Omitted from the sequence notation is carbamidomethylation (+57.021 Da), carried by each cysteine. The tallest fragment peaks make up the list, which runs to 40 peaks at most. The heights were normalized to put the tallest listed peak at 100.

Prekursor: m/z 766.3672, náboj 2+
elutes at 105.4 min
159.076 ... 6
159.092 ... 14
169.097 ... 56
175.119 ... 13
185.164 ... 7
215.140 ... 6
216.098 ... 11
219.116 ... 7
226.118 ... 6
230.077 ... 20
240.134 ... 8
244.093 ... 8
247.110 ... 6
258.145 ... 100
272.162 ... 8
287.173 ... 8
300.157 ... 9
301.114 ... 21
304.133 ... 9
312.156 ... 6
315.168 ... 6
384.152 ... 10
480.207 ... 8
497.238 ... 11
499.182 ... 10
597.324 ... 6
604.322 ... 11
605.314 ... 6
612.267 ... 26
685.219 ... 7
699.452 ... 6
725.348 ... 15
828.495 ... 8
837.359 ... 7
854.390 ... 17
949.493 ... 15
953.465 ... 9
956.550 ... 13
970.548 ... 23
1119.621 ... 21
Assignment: DPDGNLIEVASYPAA [fairly confident]
Mods: none
Formula: C67H102N16O25
Theoretical neutral mass: 1530.7202 Da
Mass error: -0.2 ppm
Bonds covered: 6 of 14
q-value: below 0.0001
Measured neutral mass: 1530.720 Da
Explained peaks: 258.15 (y3), 499.18 (b5), 612.27 (b6), 725.35 (b7), 854.39 (b8), 953.47 (b9), 240.13 (y3-H2O), 837.36 (b8-NH3), 300.16 (internal-EVA), 384.15 (internal-PDGN), 497.24 (internal-PDGNL)

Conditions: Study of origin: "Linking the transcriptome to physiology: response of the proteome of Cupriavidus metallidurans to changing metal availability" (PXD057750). The sample under study is from Cupriavidus metallidurans CH34. The sample: medium: Tris-buffered mineral salt medium with sodium gluconate. The digest was prepared with trypsin. Spectra were recorded on Orbitrap Exploris 480 using HCD fragmentation.